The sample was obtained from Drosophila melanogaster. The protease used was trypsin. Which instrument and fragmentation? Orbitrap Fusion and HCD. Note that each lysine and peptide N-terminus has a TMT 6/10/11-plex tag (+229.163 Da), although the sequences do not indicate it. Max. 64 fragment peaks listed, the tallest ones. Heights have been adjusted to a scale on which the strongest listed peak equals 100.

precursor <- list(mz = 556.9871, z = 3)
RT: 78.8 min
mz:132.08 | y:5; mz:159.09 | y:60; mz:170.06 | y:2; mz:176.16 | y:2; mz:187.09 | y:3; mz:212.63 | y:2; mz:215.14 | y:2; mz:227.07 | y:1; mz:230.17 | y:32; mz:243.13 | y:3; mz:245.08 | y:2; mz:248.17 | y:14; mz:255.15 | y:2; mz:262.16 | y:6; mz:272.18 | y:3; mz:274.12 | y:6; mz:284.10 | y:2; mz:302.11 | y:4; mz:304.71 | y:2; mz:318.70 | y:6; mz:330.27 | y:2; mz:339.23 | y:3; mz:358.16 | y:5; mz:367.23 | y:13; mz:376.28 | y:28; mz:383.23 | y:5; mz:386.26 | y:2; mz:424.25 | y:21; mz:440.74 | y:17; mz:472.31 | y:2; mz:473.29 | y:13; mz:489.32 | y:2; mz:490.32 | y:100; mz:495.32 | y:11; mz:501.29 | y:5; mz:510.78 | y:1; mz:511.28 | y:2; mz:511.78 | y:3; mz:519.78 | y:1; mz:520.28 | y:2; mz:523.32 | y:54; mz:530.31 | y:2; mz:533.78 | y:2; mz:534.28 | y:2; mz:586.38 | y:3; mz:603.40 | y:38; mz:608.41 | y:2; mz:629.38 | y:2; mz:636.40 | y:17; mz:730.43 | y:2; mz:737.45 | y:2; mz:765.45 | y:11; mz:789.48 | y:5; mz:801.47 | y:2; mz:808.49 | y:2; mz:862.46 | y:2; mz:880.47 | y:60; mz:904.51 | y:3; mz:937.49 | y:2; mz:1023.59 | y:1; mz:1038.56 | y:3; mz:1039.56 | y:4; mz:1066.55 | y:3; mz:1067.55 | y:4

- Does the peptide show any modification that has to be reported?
  No modification to report.

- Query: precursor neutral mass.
  Mass (neutral) 1667.939 Da, computed as (m/z − 1.00728) × 3.

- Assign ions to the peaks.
  159.09 -> imm(W), 212.63 -> b2²⁺, 215.14 -> LE-CO internal, 227.07 -> ED-H2O internal, 230.17 -> cleaved tag, 243.13 -> LE internal, 245.08 -> ED internal, 262.16 -> b3²⁺, 274.12 -> DW-CO internal, 302.11 -> DW internal, 318.70 -> b4²⁺, 339.23 -> a1, 358.16 -> LED internal, 367.23 -> b1, 376.28 -> y1, 383.23 -> b5²⁺, 424.25 -> b2, 440.74 -> b6²⁺, 472.31 -> y2-H2O, 473.29 -> y2-NH3, 490.32 -> y2, 495.32 -> a3, 523.32 -> b3, 533.78 -> b7²⁺, 586.38 -> y3-NH3, 603.40 -> y3, 608.41 -> a4, 636.40 -> b4, 737.45 -> a5, 765.45 -> b5, 789.48 -> y4, 862.46 -> b6-H2O, 880.47 -> b6, 904.51 -> y5, 1038.56 -> a7, 1039.56 -> a7 13C, 1066.55 -> b7

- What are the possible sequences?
  - HGVLEDWLNK - 0.99